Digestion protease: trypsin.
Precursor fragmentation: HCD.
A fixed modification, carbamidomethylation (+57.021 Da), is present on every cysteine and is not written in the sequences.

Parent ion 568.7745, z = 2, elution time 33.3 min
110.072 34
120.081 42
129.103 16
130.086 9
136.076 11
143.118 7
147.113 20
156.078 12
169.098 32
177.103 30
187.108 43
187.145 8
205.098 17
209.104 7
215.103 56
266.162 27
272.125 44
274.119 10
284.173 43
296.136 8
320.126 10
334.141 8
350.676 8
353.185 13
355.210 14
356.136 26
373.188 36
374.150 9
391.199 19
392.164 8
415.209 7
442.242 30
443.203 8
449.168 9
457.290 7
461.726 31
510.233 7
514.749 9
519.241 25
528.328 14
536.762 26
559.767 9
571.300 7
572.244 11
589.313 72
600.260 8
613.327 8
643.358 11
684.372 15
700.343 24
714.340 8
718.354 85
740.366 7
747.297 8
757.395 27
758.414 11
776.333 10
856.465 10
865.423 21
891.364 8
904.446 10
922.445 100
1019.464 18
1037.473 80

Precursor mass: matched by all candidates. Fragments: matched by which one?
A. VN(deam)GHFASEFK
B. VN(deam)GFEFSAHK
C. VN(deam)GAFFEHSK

Option B, VN(deam)GFEFSAHK.

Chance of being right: 99%
Peak labels: 110.072 H immonium, 120.081 F immonium, 129.103 y1-H2O, 130.086 y1-NH3, 147.113 y1, 177.103 int GF-CO, 187.108 a2, 205.098 int GF, 209.104 int AH, 215.103 b2, 266.162 y2-H2O, 272.125 b3, 284.173 y2, 296.136 int SAH, 320.126 int N(deam)GF, 334.141 int GFE, 350.676 y6-H2O^2+, 355.210 y3, 442.242 y4, 443.203 int FSAH, 449.168 int N(deam)GFE, 461.726 y8^2+, 510.233 y9-H2O^2+, 519.241 y9^2+, 559.767 p-H2O^2+, 571.300 y5-H2O, 589.313 y5, 700.343 y6-H2O, 718.354 y6, 865.423 y7, 922.445 y8, 1019.464 y9-H2O, 1037.473 y9